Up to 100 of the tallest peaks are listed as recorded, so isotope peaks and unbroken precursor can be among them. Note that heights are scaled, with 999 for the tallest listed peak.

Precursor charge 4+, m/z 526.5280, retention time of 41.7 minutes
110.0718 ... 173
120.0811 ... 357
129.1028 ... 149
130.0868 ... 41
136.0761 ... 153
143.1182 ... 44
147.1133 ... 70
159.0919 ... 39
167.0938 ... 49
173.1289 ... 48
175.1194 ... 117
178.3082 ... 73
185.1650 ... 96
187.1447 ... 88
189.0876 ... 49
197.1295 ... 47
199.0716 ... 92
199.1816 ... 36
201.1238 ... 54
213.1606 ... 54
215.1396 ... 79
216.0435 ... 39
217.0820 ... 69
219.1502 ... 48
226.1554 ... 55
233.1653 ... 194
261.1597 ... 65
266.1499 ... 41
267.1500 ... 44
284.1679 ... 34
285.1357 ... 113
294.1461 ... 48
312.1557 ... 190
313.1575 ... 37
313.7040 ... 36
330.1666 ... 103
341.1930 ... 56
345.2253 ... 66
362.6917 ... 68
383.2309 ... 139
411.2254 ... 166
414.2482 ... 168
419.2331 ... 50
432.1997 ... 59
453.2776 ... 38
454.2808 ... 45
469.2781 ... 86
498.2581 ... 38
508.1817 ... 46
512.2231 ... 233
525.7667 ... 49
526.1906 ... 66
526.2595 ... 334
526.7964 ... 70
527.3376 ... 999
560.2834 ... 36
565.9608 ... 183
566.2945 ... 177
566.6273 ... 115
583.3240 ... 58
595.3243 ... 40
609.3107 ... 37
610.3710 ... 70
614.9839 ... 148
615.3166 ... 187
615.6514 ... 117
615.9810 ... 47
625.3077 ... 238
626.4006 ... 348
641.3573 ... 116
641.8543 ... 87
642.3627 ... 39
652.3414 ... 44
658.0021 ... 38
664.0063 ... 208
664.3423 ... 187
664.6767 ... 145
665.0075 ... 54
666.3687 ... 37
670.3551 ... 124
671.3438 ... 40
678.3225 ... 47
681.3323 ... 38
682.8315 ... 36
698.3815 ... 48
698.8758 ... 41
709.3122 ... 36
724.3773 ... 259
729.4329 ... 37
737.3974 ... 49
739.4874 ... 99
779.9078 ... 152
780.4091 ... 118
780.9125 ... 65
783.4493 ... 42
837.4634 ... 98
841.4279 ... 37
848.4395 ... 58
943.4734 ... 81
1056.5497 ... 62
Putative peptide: LFFHYNPKLC[Carbamidomethyl]LSEIH[Carbamidomethyl]K - 0.75
Measured neutral mass: 2102.083 Da
Identified fragments: {"120.08": "immonium F", "512.22": "internal-HYNP", "664.01": "y15(3+)", "233.17": "a2", "312.16": "internal-LSE-H2O", "615.32": "y14(3+) M+1", "664.34": "y15(3+) M+1", "565.96": "y13(3+)", "566.29": "y13(3+) M+1", "110.07": "immonium H", "136.08": "immonium Y", "779.91": "y12(2+)", "129.10": "y1-H2O", "614.98": "y14(3+)", "664.68": "y15(3+) M+2", "670.36": "y5", "780.41": "y12(2+) M+1", "615.65": "y14(3+) M+2", "641.36": "y10(2+)", "566.63": "y13(3+) M+2", "330.17": "internal-LSE", "641.85": "y10(2+) M+1", "943.47": "y7", "147.11": "y1", "780.91": "y12(2+) M+2", "261.16": "b2", "1056.55": "y8", "583.32": "y4", "848.44": "y13(2+)", "341.19": "y2", "665.01": "y15(3+) M+3", "698.38": "y11(2+)", "615.98": "y14(3+) M+3", "454.28": "y3", "652.34": "y5-H2O", "783.45": "y6", "130.09": "y1-NH3", "498.26": "y15(4+)", "313.16": "internal-LSE-H2O M+1"}

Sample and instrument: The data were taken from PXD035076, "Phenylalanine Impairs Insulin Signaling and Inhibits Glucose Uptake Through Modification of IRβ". Organism(s): Homo sapiens. Recorded for this sample: strain: HepG2; material: cells; genotype: ectopic expression of FLAG-tagged insulin receptor; extract: anti-FLAG immunoprecipitation of insulin receptor, on-bead trypsin digest. Protease: trypsin. Which instrument and fragmentation? Orbitrap Fusion Lumos and HCD.